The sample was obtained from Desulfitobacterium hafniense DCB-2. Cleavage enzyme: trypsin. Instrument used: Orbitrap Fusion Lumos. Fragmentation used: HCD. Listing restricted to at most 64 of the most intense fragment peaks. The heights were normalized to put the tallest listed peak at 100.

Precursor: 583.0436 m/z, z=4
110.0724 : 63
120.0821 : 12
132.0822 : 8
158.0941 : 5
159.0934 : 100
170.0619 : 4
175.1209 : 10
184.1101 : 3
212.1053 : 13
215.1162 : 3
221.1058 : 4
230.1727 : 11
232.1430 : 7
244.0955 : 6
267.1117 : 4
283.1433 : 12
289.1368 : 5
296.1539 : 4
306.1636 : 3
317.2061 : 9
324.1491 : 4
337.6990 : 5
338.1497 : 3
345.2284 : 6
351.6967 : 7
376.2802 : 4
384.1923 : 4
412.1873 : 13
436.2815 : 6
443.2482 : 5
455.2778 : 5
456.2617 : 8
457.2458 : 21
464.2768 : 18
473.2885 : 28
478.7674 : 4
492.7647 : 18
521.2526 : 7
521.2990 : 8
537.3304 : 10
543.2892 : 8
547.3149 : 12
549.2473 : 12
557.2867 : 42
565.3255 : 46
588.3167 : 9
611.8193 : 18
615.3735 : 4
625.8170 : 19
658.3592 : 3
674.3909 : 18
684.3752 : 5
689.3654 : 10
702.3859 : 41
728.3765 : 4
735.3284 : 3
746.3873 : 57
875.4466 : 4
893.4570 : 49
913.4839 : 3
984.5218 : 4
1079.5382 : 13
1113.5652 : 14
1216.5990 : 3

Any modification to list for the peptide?
The answer is yes: a TMT 6/10/11-plex tag on the N-terminus.

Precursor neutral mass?
Using (m/z − 1.00728) × 4, the mass is 2328.145 Da.

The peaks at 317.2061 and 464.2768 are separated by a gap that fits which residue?
The gap amounts to 147.0707; the matching residue is phenylalanine (F) at residue mass 147.0684.

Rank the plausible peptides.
{"[+229.1629]-SFTHPNAEHWFGTDQLGR": "99%"}

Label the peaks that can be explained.
175.1209 = y1, 232.1430 = y2, 345.2284 = y3, 473.2885 = y4, 588.3167 = y5, 689.3654 = y6, 746.3873 = y7, 893.4570 = y8, 1079.5382 = y9, 1216.5990 = y10, 317.2061 = b1, 464.2768 = b2, 565.3255 = b3, 702.3859 = b4, 351.6967 = b4++, 913.4839 = b6, 457.2458 = b6++, 984.5218 = b7, 492.7647 = b7++, 1113.5652 = b8, 557.2867 = b8++, 625.8170 = b9++, 158.0941 = y1-NH3, 215.1162 = y2-NH3, 455.2778 = y4-H2O, 456.2617 = y4-NH3, 728.3765 = y7-H2O, 875.4466 = y8-H2O, 547.3149 = b3-H2O, 684.3752 = b4-H2O, 436.2815 = a2, 537.3304 = a3, 674.3909 = a4, 184.1101 = int. PN-CO, 212.1053 = int. PN, 244.0955 = int. DQ, 267.1117 = int. EH, 283.1433 = int. PNA, 296.1539 = int. HW-CO, 324.1491 = int. HW, 338.1497 = int. AEH, 412.1873 = int. PNAE, 549.2473 = int. PNAEH, 735.3284 = int. PNAEHW, 110.0724 = imm H, 120.0821 = imm F, 159.0934 = imm W, 230.1727 = cleaved tag

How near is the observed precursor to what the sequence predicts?
A theoretical m/z of 583.0382 puts the error at +9.2 ppm.

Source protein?
Binding-protein-dependent transport systems inner membrane component (Dhaf_0455, B8G1Z9), residues 79 to 96.

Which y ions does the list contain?
y1, y2, y3, y4, y5, y6, y7, y8, y9 and y10.

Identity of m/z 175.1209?
The signal at m/z 175.1209 corresponds to y1, namely the last residue (R), charge 1+.